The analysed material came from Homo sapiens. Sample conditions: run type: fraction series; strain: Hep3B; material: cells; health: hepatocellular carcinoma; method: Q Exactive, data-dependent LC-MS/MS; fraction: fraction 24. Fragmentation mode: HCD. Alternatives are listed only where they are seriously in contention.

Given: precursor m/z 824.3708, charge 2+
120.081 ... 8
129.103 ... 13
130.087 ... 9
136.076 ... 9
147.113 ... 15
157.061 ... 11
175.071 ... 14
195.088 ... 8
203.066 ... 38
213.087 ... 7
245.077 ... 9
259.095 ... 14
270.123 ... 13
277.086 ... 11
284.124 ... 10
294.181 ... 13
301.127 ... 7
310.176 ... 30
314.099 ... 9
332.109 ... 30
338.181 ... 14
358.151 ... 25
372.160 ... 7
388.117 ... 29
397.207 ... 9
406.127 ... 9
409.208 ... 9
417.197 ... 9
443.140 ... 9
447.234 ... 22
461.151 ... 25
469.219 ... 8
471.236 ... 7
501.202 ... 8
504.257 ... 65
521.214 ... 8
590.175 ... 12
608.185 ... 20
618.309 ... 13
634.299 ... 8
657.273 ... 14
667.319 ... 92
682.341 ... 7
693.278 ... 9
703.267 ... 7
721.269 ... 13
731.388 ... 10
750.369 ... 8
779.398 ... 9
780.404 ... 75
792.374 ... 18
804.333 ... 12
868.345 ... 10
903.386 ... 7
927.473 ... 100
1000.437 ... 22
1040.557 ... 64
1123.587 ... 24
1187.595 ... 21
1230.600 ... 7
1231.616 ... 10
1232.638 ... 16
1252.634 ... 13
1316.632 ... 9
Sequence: SDEEM[+15.9949]LFIYGHYK (0.99)
Modifications: oxidation on M5
Calculated mass: 1646.7287 Da
Mass error: -1.0 ppm
Explained intensity: 79%
Protein match: Acyl-CoA-binding protein (DBI, P07108)
Position in protein: 21-33
Protein's organism: Homo sapiens
Stretches of unproven order: S1-D2
Ions assigned: 120.081 [immonium F]; 129.103 [y1-H2O]; 130.087 [y1-NH3]; 136.076 [immonium Y]; 147.113 [y1]; 175.071 [a2]; 195.088 [GH internal]; 203.066 [b2]; 245.077 [DE internal]; 259.095 [EE internal]; 277.086 [EM[+15.9949] internal]; 301.127 [HY internal]; 310.176 [y2]; 314.099 [b3-H2O]; 332.109 [b3]; 358.151 [YGH internal]; 388.117 [EEM[+15.9949]-H2O internal]; 406.127 [EEM[+15.9949] internal]; 443.140 [b4-H2O]; 447.234 [y3]; 461.151 [b4]; 471.236 [IYGH internal]; 504.257 [y4]; 521.214 [YGHY internal]; 590.175 [b5-H2O]; 608.185 [b5]; 657.273 [b6-CH4SO]; 667.319 [y5]; 693.278 [a6]; 703.267 [b6-H2O]; 721.269 [b6]; 780.404 [y6]; 792.374 [prec-CH4SO²⁺]; 868.345 [b7]; 927.473 [y7]; 1040.557 [y8]; 1123.587 [y9-CH4SO]; 1187.595 [y9]; 1252.634 [y10-CH4SO]; 1316.632 [y10]